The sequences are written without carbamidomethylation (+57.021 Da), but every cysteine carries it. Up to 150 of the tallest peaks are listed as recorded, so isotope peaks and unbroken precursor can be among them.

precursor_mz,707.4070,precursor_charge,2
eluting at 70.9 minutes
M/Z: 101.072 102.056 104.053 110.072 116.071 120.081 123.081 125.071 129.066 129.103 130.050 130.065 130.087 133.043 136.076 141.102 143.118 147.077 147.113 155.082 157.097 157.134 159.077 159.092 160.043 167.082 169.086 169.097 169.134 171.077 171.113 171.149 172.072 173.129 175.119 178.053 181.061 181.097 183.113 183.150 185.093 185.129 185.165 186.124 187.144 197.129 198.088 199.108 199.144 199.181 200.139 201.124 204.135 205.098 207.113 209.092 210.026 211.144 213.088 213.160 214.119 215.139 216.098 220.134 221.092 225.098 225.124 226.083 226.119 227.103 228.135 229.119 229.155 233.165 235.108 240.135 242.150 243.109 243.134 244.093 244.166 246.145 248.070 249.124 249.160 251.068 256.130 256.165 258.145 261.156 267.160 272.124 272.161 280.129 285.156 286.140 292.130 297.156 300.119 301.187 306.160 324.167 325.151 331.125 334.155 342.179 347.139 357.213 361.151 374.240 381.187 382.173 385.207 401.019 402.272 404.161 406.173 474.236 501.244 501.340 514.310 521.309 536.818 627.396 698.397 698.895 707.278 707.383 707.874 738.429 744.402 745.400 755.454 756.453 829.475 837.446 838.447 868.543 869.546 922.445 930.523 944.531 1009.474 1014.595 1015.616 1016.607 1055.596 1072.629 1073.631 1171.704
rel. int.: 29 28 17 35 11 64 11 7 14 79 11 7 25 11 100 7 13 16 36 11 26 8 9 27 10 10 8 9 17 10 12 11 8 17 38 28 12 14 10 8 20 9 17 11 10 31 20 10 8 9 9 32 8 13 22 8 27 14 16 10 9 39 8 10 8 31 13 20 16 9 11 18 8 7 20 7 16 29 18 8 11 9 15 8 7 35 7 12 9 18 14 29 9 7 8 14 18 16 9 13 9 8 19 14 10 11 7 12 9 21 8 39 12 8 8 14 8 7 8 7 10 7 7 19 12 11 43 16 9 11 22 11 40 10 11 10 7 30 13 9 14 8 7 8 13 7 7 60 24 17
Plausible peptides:
1. QNVGFIQLNRPK (confidence 99%)
Modifications: none
Calculated monoisotopic mass: 1412.7888 Da
Explained intensity: 29%
Bonds covered: 9 of 11
Neutral mass: 1412.799 Da
Stretches of unproven order: Q1-N2, N9-R10
Ion assignments: y(1)-H2O = 129.103; immonium F = 120.081; y(9) = 1072.629; y(6) = 755.454; b(4)-NH3 = 382.173; y(1) = 147.113; b(2)-H2O = 225.098; y(7) = 868.543; b(2) = 243.109; a(1) = 101.072; y(1)-NH3 = 130.087; y(9) isotope = 1073.631; b(2)-NH3 = 226.083; y(5) = 627.396; b(3)-NH3 = 325.151; y(10) = 1171.704; y(8) = 1015.616; y(7) isotope = 869.546; parent-H2O 2+ = 698.397; b(3) = 342.179; y(6)-NH3 = 738.429; parent-H2O 2+ isotope = 698.895; y(2) = 244.166; y(6) isotope = 756.453; y(4) = 514.310; b(3)-H2O = 324.167; b(4)-H2O = 381.187; y(9)-NH3 = 1055.596; y(9) 2+ = 536.818

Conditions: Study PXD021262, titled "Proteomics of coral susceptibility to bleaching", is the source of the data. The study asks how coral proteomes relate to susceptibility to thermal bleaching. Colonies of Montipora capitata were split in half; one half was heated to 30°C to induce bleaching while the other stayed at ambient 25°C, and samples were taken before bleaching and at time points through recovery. The enzyme used for digestion was trypsin. These are HCD spectra acquired on Q Exactive.